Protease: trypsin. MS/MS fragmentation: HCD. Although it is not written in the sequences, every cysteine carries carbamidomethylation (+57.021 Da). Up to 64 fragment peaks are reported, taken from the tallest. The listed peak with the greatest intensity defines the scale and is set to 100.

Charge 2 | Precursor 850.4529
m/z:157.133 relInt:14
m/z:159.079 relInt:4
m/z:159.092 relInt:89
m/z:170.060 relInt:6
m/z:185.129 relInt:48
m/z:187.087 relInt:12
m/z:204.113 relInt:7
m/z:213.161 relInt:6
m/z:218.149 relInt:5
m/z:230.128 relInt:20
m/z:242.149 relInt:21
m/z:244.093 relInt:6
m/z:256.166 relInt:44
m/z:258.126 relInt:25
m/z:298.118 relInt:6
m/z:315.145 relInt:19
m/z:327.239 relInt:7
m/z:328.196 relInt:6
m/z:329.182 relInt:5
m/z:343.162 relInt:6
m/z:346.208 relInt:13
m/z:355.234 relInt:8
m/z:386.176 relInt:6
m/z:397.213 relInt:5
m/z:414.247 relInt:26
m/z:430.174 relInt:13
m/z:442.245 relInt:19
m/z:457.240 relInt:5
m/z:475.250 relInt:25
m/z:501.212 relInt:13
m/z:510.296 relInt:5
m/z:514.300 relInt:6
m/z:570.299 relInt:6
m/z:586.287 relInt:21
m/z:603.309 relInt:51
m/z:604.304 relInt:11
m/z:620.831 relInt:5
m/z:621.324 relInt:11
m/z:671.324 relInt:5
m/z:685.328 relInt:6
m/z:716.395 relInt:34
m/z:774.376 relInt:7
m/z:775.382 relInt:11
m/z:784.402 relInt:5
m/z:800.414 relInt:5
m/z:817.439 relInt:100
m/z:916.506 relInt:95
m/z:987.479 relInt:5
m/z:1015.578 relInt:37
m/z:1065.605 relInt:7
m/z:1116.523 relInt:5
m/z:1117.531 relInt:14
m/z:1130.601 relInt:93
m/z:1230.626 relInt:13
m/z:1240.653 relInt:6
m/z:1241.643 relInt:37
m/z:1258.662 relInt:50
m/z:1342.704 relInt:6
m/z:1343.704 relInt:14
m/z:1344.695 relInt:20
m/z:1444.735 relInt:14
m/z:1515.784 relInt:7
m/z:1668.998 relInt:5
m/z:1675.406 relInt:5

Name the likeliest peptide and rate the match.
1. LAAWQDVVTIQEQAK	secure

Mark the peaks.
y2 +AK: 218.149
y3 +Q: 346.208
y4 +E: 475.250
y5 +Q: 603.309
y6 +I: 716.395
y7 +T: 817.439
y8 +V: 916.506
y9 +V: 1015.578
y10 +D: 1130.601
y11 +Q: 1258.662
y12 +W: 1444.735
y13 +A: 1515.784
b2 +LA: 185.129
b3 +A: 256.166
b4 +W: 442.245
b5 +Q: 570.299
b6 +D: 685.328
b7 +V: 784.402
y3-H2O: 328.196
y3-NH3: 329.182
y4-H2O: 457.240
y5-NH3: 586.287
y7-NH3: 800.414
y11-H2O: 1240.653
y11-NH3: 1241.643
y11-H2O++: 620.831
y11-NH3++: 621.324
a2: 157.133
a4: 414.247
int(AW-CO): 230.128
int(QD): 244.093
int(AW): 258.126
int(WQ): 315.145
int(QDV): 343.162
int(WQD): 430.174
int(AWQD): 501.212
imm(W): 159.092
Likely interfering peptide: IAGILLENVAQGDEVR/2 at m/z 848.97, with b3 242.149, b4 355.234, y7 774.376, y9 987.479, y10 1116.523